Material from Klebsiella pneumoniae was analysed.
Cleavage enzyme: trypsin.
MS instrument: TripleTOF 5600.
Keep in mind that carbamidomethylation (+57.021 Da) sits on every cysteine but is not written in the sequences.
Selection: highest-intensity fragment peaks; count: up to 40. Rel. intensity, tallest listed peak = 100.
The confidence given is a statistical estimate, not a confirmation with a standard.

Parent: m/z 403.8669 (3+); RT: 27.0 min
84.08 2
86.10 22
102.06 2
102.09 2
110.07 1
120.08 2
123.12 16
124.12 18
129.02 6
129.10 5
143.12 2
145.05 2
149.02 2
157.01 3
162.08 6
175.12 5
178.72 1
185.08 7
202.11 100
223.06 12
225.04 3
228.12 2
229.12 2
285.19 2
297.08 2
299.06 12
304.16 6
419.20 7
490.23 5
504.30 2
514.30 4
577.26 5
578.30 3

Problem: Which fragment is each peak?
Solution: y(1) +R 175.12; y(2) +E 304.16; y(4) +GE 490.23; y(5) +S 577.26; b(3) +FRD 419.20; imm(L/I) 86.10; imm(E) 102.06; imm(F) 120.08

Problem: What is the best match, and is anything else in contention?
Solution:
- FRDLTSGEER (near certain)

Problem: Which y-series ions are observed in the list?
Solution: y1, y2, y4 and y5.

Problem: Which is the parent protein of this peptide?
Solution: Regulator of nucleoside diphosphate kinase (rnk, A0A378FPQ0), residues 62 to 71 (other genes whose proteins hold it: 1).

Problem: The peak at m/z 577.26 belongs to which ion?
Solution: m/z: 577.26 | Ion: y(5) | Description: the last 5 residues (SGEER), charge 1+